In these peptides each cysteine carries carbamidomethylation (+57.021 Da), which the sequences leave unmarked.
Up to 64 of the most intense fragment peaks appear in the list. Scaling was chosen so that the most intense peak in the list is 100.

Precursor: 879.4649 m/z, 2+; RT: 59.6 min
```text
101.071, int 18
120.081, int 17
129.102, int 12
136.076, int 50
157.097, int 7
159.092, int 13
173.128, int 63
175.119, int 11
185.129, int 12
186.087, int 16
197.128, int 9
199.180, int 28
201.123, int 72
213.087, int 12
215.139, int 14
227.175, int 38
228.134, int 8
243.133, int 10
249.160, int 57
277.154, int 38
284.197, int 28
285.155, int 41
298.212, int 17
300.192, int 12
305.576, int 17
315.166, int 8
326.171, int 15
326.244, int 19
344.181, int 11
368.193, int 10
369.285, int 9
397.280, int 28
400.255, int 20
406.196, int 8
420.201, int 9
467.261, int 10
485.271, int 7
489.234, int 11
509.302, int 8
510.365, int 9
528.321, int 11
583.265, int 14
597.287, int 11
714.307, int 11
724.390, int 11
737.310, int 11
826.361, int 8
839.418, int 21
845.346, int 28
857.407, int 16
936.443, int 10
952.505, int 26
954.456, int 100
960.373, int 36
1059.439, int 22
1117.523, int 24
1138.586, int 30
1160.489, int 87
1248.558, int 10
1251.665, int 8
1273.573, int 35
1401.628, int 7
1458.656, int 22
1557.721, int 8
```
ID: LIVALMYPPYSYEAK [very strong]
PTMs: none
Chemical formula: C85H128N16O22S
Theoretical neutral mass: 1756.9110 Da
Precursor mass error: +2.4 ppm
Bond coverage: 8 of 14
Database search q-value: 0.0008
Protein match: Annexin A8 (Anxa8, O35640)
Fragment ions: 954.456: y8; 201.123: y2-NH3; 136.076: imm(Y); 227.175: b2; 199.180: a2; 284.197: internal IVA; 397.280: b4; 1117.523: y9; 326.244: b3; 857.407: y7; 129.102: y1-H2O; 737.310: internal PPYSYE; 597.287: y5; 1248.558: y10; 936.443: y8-H2O; 510.365: b5; 369.285: a4; 420.201: y7-H2O 2+

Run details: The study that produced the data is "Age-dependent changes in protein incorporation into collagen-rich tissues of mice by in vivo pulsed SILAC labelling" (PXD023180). Organism(s): Mus musculus. Enzyme used for proteolysis: trypsin. Fragmented by HCD.